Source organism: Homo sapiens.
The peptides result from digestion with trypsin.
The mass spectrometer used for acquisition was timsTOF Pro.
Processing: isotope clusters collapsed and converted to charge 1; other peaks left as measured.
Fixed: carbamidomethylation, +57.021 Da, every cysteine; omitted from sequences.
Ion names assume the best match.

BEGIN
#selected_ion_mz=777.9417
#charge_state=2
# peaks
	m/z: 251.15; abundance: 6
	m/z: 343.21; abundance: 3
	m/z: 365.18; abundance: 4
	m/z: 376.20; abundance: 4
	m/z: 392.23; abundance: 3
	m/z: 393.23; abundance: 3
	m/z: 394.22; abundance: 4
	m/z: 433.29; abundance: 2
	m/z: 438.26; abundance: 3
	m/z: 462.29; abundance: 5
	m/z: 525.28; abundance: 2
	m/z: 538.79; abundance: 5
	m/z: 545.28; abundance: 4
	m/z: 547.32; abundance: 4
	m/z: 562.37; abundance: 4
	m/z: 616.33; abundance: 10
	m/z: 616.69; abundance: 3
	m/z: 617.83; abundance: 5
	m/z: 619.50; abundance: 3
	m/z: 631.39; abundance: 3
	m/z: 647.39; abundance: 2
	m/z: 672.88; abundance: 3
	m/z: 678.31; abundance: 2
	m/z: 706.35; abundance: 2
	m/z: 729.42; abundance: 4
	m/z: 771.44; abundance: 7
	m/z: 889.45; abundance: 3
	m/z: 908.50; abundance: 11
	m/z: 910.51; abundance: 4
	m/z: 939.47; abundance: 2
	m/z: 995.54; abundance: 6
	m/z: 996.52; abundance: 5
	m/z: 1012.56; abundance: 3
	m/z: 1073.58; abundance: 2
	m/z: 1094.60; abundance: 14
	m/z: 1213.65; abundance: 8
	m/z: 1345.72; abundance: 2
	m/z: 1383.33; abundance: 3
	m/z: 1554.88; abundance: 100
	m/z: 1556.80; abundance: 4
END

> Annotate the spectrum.
y3 at 343.21 | y7 at 771.44 | y8 at 908.50 | y9 at 995.54 | y10 at 1094.60 | y11^2 at 616.33 | y12^2 at 672.88 | y13^2 at 729.42 | b6 at 647.39 | b9 at 1012.56 | y10-H2O^2 at 538.79 | y11-H2O at 1213.65 | precursor at 1554.88

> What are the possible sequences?
  PILHVSHEVSIAPR (99%)

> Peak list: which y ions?
y3, y7, y8, y9, y10, y11, y12 and y13.

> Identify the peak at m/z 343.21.
m/z 343.21: y3, the last 3 residues (APR), charge 1+.